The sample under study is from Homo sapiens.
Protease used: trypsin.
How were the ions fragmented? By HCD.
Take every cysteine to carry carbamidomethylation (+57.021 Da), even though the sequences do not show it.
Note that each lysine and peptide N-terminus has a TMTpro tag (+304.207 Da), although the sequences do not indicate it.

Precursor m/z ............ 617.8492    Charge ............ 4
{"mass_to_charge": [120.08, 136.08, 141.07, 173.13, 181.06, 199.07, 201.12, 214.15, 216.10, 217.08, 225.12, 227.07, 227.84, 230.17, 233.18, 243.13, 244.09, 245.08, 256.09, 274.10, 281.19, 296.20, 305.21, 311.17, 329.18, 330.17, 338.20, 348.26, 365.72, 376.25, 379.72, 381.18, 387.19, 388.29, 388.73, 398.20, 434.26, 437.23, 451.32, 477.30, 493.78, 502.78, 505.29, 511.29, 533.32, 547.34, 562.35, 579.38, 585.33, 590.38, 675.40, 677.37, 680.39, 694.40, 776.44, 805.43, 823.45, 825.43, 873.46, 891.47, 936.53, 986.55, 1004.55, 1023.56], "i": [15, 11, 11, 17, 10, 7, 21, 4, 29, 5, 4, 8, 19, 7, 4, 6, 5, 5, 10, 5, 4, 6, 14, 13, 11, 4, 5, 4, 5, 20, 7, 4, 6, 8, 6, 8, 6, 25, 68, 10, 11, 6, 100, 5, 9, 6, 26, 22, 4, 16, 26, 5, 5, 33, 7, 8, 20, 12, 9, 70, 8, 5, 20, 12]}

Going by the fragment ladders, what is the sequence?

The precursor has m/z 617.8492 and charge 4+, which gives a neutral mass of 2467.368 Da.

y series, read from the C-terminus, starting from water plus a proton (19.018):
y1 451.32: +432.30 = K(+304.21)
y2 579.38: +128.06 = Q
y3 694.40: +115.02 = D
y4 823.45: +129.05 = E
y5 936.53: +113.08 = L/I
y6 1023.56: +87.03 = S
Subtracting the last y ion from MH+: 1444.81 = an unresolved gap

We read the b series from the N-terminus, starting from a proton (1.007):
b1 376.25: +375.24 = A with the terminal +304.21
b2 505.29: +129.04 = E
b4 675.40: +170.11 = maybe A + V, or G + L/I; order not shown
b5 776.44: +101.04 = T
b6 891.47: +115.03 = D
b7 1004.55: +113.08 = L/I

Joining the ladders at b 1004.55 and y 1023.56: 441.27 = an unresolved gap

So far the sequence reads AE[gap 170.11]TDL[gap 441.27]SLEDQK, with masses in place of the unread parts. Read L as L or I.

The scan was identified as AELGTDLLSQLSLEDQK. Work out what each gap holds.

- LG: calculated 170.106, observed 170.11
- LSQL: calculated 441.259, observed 441.27
Whole peptide: calculated 2467.367 Da, measured 2467.368.

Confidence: almost certain, 99%
Fragment matches:
173.13 int. LS-CO
199.07 int. TD-H2O
201.12 int. LS
216.10 int. SQ
217.08 int. TD
225.12 int. EL-H2O
227.07 int. ED-H2O
243.13 int. EL
244.09 int. DQ
245.08 int. ED
256.09 int. GTD-H2O
274.10 int. GTD
305.21 whole tag
311.17 int. LSQ-H2O
329.18 int. LSQ
330.17 int. TDL
348.26 a1+
376.25 b1+
387.19 int. LGTD
451.32 y1+
477.30 a2+
505.29 b2+
562.35 y2-NH3+
579.38 y2+
590.38 a3+
675.40 b4+
677.37 y3-NH3+
694.40 y3+
776.44 b5+
805.43 y4-H2O+
823.45 y4+
873.46 b6-H2O+
891.47 b6+
936.53 y5+
986.55 b7-H2O+
1004.55 b7+
1023.56 y6+